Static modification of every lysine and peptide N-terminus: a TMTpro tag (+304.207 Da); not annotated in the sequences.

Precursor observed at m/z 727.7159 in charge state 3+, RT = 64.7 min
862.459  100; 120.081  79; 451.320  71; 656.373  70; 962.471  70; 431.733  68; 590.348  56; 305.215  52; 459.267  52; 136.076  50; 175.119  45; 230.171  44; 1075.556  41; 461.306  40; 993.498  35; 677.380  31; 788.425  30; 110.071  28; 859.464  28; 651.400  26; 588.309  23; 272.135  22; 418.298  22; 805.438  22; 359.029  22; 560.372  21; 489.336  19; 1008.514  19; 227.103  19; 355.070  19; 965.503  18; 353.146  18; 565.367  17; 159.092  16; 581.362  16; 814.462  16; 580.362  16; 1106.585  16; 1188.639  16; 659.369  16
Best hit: GVESQGMLLCASIEGINR
Estimated probability: 99%
Theoretical neutral mass: 2180.1254 Da | Mass error: +0.2 ppm | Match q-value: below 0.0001 | Order not fixed by the main ion series: G1-V2, S12-I13, G15-N17
Annotated peaks: 175.119 -> y1; 272.135 -> y2-NH3; 305.215 -> tag ion; 459.267 -> y4; 461.306 -> b2; 588.309 -> y5; 590.348 -> b3; 659.369 -> b4-H2O; 677.380 -> b4; 788.425 -> y7; 805.438 -> b5; 859.464 -> y8; 862.459 -> b6; 962.471 -> y9; 965.503 -> a7; 993.498 -> b7; 1075.556 -> y10; 1106.585 -> b8; 1188.639 -> y11

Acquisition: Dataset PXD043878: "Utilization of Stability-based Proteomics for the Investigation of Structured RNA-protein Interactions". Sample species: Homo sapiens. Enzymatic digestion was performed using trypsin. Fragmentation: HCD; instrument: Orbitrap Exploris 480.